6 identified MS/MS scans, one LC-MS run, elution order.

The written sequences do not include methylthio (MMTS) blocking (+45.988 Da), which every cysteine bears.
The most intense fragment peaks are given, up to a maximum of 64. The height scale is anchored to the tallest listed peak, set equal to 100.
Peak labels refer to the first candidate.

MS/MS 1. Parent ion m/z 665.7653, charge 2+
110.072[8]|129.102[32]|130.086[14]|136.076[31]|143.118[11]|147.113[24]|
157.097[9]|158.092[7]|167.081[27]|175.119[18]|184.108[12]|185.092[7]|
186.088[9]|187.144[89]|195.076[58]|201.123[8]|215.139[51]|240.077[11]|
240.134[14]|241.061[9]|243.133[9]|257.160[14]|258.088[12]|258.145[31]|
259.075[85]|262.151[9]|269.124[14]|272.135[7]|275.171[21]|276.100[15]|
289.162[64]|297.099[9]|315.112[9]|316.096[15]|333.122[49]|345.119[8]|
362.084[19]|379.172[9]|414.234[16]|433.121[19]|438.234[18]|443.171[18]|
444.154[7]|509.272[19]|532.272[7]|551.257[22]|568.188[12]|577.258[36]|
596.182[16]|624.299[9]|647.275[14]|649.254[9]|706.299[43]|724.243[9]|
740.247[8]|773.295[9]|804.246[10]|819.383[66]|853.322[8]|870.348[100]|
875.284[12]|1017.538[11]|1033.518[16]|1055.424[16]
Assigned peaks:
y1-H2O: 129.102
y1-NH3: 130.086
imm. Y: 136.076
y1: 147.113
y2-H2O: 257.160
b2-H2O: 258.088
y2-NH3: 258.145
b2-NH3: 259.075
b3-CH4SO: 269.124
y2: 275.171
b2: 276.100
b3-H2O: 315.112
b3-NH3: 316.096
b3: 333.122
PCD internal: 362.084
PCDA internal: 433.121
y3: 438.234
b4-H2O: 443.171
b4-NH3: 444.154
y4: 509.272
PCDAY internal: 596.182
y5: 624.299
PCDAYQ internal: 724.243
y6: 773.295
b7-H2O: 804.246
y7-NH3: 853.322
y7: 870.348
b8-H2O: 875.284
y9: 1055.424
Call: QM(ox)GQPCDAYQK - high, 99%

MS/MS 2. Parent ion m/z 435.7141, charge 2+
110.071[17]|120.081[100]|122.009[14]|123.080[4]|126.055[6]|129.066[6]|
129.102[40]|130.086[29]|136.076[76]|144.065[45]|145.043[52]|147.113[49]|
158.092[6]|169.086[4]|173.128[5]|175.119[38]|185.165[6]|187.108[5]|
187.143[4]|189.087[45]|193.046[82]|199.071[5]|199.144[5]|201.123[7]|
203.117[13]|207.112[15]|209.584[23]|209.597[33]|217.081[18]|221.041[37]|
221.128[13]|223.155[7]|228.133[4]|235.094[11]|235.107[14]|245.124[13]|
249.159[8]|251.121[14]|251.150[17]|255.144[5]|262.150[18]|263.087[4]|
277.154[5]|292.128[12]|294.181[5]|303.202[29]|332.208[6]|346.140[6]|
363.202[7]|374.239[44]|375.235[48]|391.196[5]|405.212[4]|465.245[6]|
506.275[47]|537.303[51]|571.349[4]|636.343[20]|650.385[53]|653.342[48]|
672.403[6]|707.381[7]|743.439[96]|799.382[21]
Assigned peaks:
y1-H2O: 129.102
y1-NH3: 130.086
imm. Y: 136.076
y1: 147.113
a2: 193.046
b2: 221.041
AGV internal: 228.133
YAG internal: 292.128
y3: 303.202
y4: 374.239
YAGV internal: 391.196
LYAG internal: 405.212
y5: 537.303
y6: 650.385
y7: 799.382
Call: ACLYAGVK - high, 99%

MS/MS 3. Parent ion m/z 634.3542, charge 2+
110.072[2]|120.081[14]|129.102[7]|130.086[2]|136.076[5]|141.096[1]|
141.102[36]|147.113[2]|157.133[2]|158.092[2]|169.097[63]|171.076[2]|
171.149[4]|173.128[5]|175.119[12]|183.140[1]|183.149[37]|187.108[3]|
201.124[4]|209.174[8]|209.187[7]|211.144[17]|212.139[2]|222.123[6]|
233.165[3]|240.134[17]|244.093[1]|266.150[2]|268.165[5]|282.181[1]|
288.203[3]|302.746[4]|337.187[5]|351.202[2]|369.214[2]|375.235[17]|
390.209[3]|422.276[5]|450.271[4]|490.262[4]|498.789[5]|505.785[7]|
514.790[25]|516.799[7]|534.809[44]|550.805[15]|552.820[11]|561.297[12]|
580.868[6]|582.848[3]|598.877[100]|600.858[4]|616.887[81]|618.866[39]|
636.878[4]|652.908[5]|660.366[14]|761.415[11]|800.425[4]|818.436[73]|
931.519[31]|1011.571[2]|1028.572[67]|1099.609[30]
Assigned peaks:
a2: 141.102
y1-NH3: 158.092
b2: 169.097
TV-CO internal: 173.128
y1: 175.119
PL-CO internal: 183.149
TV internal: 201.124
PL internal: 211.144
a3: 212.139
b3-H2O: 222.123
b3: 240.134
PAP internal: 266.150
PLG internal: 268.165
APL internal: 282.181
y2: 288.203
b4: 337.187
PLGT internal: 369.214
y3: 375.235
a5: 422.276
b5: 450.271
y4: 490.262
y10-H2O++: 505.785
y10++: 514.790
y5: 561.297
y6: 660.366
y7: 761.415
y8-H2O: 800.425
y8: 818.436
y9: 931.519
y10: 1028.572
y11: 1099.609
Call: APAPLGTVADSLR - high, 99%

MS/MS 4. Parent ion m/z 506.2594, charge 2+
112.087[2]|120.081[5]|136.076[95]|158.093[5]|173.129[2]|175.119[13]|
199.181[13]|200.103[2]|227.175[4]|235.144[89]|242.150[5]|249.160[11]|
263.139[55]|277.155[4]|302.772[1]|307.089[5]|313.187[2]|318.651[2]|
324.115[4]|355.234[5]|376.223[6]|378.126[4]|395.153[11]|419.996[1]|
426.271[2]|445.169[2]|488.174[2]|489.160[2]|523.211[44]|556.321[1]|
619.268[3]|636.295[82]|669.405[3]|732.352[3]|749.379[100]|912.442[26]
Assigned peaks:
imm. R-NH3: 112.087
imm. Y: 136.076
y1-NH3: 158.093
y1: 175.119
II-CO internal: 199.181
QA internal: 200.103
II internal: 227.175
a2: 235.144
IQ internal: 242.150
YI-CO internal: 249.160
b2: 263.139
YI internal: 277.155
y2-NH3: 307.089
IQA internal: 313.187
y5++: 318.651
y2: 324.115
IIQ internal: 355.234
b3: 376.223
y3-NH3: 378.126
y3: 395.153
IIQA internal: 426.271
y4: 523.211
y5-NH3: 619.268
y5: 636.295
y6-NH3: 732.352
y6: 749.379
y7: 912.442
Call: VYIIQACR - high, 99%

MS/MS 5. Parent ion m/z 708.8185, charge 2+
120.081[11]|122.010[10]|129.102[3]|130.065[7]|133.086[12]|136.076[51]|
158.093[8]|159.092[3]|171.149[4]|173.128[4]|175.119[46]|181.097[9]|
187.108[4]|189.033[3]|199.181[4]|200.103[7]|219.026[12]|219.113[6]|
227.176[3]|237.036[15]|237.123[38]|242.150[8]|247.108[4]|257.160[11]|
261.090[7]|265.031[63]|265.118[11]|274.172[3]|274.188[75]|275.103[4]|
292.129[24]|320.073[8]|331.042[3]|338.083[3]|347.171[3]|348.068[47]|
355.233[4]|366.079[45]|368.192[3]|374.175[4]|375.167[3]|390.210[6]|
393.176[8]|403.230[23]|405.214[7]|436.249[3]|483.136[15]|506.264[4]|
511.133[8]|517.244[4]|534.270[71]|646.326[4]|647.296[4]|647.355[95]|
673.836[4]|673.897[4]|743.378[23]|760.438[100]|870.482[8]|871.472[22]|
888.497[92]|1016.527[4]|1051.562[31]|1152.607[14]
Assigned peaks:
a1: 122.010
imm. Y: 136.076
y1-NH3: 158.093
y1: 175.119
LI-CO internal: 199.181
LI internal: 227.176
a2: 237.036
TY-CO internal: 237.123
QL internal: 242.150
TY-H2O internal: 247.108
y2-NH3: 257.160
ME internal: 261.090
b2: 265.031
TY internal: 265.118
y2: 274.188
YQ internal: 292.129
a3: 338.083
b3-H2O: 348.068
QLI internal: 355.233
b3: 366.079
IME internal: 374.175
TYQ-H2O internal: 375.167
TYQ internal: 393.176
y3: 403.230
YQL internal: 405.214
TYQL internal: 506.264
b4-H2O: 511.133
y4-NH3: 517.244
y4: 534.270
y5: 647.355
y6: 760.438
y7-H2O: 870.482
y7-NH3: 871.472
y7: 888.497
y8: 1051.562
y9: 1152.607
Call: CDTYQLIMEVR - high, 99%

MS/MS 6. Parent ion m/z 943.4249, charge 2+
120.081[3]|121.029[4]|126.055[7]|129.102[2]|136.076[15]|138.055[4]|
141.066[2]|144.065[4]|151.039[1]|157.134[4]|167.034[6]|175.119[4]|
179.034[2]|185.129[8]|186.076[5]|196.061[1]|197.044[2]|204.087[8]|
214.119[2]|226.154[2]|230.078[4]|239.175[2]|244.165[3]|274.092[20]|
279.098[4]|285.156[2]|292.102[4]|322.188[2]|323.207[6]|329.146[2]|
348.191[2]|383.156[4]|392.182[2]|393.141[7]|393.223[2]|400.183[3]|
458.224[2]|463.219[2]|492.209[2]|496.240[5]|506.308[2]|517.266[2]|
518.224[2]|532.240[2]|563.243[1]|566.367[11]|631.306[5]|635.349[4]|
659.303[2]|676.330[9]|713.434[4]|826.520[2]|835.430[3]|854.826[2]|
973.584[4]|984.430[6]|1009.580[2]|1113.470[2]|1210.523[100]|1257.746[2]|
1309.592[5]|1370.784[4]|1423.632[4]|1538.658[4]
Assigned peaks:
imm. F: 120.081
imm. Y: 136.076
a2: 157.134
y1: 175.119
b2: 185.129
NV internal: 214.119
DN internal: 230.078
YD internal: 279.098
y2: 322.188
DNV internal: 329.146
b3: 348.191
LYD internal: 392.182
YDN internal: 393.141
y3: 393.223
b4: 463.219
YDNV internal: 492.209
y4: 506.308
y5: 635.349
b6-NH3: 659.303
b6: 676.330
y7: 835.430
y8: 984.430
y9: 1113.470
y10: 1210.523
y11: 1309.592
y12: 1423.632
y13: 1538.658
Call: ALYDNVPECAEELAFR - high, 99%

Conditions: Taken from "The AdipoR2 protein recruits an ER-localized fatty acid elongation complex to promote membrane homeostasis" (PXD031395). Species in the dataset: Caenorhabditis elegans and Homo sapiens. Recorded for this sample: strain: HEK293; material: cells; genotype: HA::AdipoR2 stable expression; extract: anti-HA immunoprecipitate; method: Q Exactive HF, HCD. Enzyme: trypsin. The peptide ions were fragmented by HCD.